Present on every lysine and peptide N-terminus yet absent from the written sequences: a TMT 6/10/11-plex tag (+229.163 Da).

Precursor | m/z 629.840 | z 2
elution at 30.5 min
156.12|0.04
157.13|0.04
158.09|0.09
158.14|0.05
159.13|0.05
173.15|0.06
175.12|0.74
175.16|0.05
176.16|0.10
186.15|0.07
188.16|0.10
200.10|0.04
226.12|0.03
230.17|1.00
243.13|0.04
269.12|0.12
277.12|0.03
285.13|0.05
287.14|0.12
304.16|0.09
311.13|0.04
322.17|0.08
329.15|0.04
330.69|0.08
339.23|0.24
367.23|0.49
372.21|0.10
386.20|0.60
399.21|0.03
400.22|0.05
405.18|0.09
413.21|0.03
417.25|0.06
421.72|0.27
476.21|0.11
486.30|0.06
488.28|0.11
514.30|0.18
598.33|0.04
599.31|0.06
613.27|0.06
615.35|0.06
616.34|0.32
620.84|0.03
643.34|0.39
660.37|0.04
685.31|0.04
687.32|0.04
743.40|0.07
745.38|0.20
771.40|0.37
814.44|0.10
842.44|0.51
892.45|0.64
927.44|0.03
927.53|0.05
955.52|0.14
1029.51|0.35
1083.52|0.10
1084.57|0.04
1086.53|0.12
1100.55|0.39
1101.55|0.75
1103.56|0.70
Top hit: HFEQAIER
Match confidence: 99%
Runners-up: nothing close
PTMs: only the fixed ones
Chemical formula: C53[13C]4H88N15[15N]O16
Monoisotopic mass: 1257.6669 Da
Bond coverage: 7 of 7
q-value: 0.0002
Species: Drosophila melanogaster
Observed mass: 1257.665 Da
Order taken from the database: none
Identified fragments:
158.09: y1-NH3
175.12: y1
200.10: internal-QA
230.17: intact tag
243.13: internal-IE
277.12: internal-FE
287.14: y2-NH3
304.16: y2
311.13: internal-EQA-H2O
329.15: internal-EQA
339.23: a1
367.23: b1
386.20: b4++
400.22: y3-NH3
405.18: internal-FEQ
413.21: b5-NH3++
417.25: y3
421.72: b5++
476.21: internal-FEQA
486.30: a2
488.28: y4
514.30: b2
598.33: y5-H2O
599.31: y5-NH3
615.35: a3
616.34: y5
620.84: precursor-H2O++
643.34: b3
743.40: a4
745.38: y6
771.40: b4
814.44: a5
842.44: b5
892.45: y7
927.53: a6
955.52: b6
1084.57: b7

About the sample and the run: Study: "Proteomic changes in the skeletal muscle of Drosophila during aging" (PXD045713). The sample comes from Drosophila melanogaster. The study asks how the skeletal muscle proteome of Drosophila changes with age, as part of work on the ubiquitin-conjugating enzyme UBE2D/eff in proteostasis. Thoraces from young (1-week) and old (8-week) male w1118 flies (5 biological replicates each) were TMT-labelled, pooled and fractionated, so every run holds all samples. Sample details: run type: fraction series; strain: w1118; material: thorax (skeletal muscle), male; mixed conditions: age 1 week and 8 weeks; fraction: 8. The digest was prepared with trypsin. These are HCD spectra acquired on Orbitrap Fusion.